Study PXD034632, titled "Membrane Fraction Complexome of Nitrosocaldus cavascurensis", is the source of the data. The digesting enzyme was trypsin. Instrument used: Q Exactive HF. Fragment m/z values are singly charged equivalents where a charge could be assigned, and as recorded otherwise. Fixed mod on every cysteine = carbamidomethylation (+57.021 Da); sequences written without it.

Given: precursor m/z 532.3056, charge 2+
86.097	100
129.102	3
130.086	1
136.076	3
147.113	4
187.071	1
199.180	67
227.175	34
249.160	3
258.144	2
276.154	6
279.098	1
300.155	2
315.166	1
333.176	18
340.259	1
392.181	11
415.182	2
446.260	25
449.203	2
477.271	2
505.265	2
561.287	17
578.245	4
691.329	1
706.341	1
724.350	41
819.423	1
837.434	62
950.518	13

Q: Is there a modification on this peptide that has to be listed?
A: No.

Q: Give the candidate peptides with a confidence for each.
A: LLIYDIGEK [0.99]

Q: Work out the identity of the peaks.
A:
* 86.10 = immonium L/I
* 199.18 = a2+
* 837.43 = y7+
* 724.35 = y6+
* 227.18 = b2+
* 446.26 = y4+
* 333.18 = y3+
* 561.29 = y5+
* 950.52 = y8+
* 392.18 = int(IYD)
* 276.15 = y2+
* 147.11 = y1+
* 136.08 = immonium Y
* 129.10 = y1-H2O+
* 300.16 = int(IGE)
* 258.14 = y2-H2O+
* 415.18 = int(DIGE)
* 505.27 = int(LIYD)
* 449.20 = int(YDIG)
* 706.34 = y6-H2O+
* 819.42 = y7-H2O+
* 130.09 = y1-NH3+
* 279.10 = int(YD)
* 187.07 = int(GE)
* 340.26 = b3+
* 315.17 = y3-H2O+

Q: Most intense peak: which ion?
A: m/z 86.097 corresponds to immonium L/I, i.e. the immonium ion of leucine or isoleucine.

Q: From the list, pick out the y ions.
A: y1, y2, y3, y4, y5, y6, y7 and y8.